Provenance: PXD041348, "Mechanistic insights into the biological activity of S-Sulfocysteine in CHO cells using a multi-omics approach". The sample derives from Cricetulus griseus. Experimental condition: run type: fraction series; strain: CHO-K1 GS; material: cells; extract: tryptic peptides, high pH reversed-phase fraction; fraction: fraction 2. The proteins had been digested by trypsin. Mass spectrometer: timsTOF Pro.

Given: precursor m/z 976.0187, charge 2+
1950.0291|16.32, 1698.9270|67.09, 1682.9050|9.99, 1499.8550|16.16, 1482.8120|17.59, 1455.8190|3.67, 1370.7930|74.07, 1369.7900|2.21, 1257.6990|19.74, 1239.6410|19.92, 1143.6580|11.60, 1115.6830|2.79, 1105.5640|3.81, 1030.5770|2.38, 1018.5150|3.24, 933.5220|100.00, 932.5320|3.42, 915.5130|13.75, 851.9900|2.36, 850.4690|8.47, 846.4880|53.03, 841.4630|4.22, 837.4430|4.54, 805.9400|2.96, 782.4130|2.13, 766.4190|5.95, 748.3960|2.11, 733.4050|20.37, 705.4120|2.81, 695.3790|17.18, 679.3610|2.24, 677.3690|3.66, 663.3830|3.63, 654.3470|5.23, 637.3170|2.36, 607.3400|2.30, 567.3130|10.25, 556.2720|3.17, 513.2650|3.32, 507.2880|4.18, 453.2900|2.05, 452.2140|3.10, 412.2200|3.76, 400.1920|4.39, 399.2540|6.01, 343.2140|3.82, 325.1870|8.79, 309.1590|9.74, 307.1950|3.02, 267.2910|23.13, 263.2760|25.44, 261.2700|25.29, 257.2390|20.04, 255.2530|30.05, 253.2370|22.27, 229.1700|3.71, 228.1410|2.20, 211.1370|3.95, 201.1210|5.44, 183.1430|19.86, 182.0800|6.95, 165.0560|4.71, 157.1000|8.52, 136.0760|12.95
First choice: [TMTpro]-GEELLSPLNLEQAAY
Confidence: 0.99
Mass error: -2.2 ppm
Cleavages seen: 10 of 14
Neutral mass: 1950.023 Da
Termini: one end was not made by the enzyme
Annotation:
1950.0291|16.32 unassigned, 1698.9270|67.09 b13, 1682.9050|9.99 unassigned, 1499.8550|16.16 unassigned, 1482.8120|17.59 b11-NH3, 1455.8190|3.67 unassigned, 1370.7930|74.07 b10, 1369.7900|2.21 unassigned, 1257.6990|19.74 b9, 1239.6410|19.92 unassigned, 1143.6580|11.60 b8, 1115.6830|2.79 unassigned, 1105.5640|3.81 y10, 1030.5770|2.38 b7, 1018.5150|3.24 y9, 933.5220|100.00 b6, 932.5320|3.42 unassigned, 915.5130|13.75 b6-H2O, 851.9900|2.36 unassigned, 850.4690|8.47 unassigned, 846.4880|53.03 b5, 841.4630|4.22 unassigned, 837.4430|4.54 unassigned, 805.9400|2.96 unassigned, 782.4130|2.13 unassigned, 766.4190|5.95 unassigned, 748.3960|2.11 unassigned, 733.4050|20.37 b4, 705.4120|2.81 a4, 695.3790|17.18 unassigned, 679.3610|2.24 unassigned, 677.3690|3.66 unassigned, 663.3830|3.63 unassigned, 654.3470|5.23 unassigned, 637.3170|2.36 unassigned, 607.3400|2.30 unassigned, 567.3130|10.25 internal-PLNLE, 556.2720|3.17 unassigned, 513.2650|3.32 unassigned, 507.2880|4.18 unassigned, 453.2900|2.05 unassigned, 452.2140|3.10 y4, 412.2200|3.76 internal-SPLN, 400.1920|4.39 unassigned, 399.2540|6.01 unassigned, 343.2140|3.82 unassigned, 325.1870|8.79 internal-PLN, 309.1590|9.74 unassigned, 307.1950|3.02 unassigned, 267.2910|23.13 unassigned, 263.2760|25.44 unassigned, 261.2700|25.29 unassigned, 257.2390|20.04 unassigned, 255.2530|30.05 unassigned, 253.2370|22.27 unassigned, 229.1700|3.71 unassigned, 228.1410|2.20 unassigned, 211.1370|3.95 unassigned, 201.1210|5.44 unassigned, 183.1430|19.86 unassigned, 182.0800|6.95 y1, 165.0560|4.71 unassigned, 157.1000|8.52 unassigned, 136.0760|12.95 Y immonium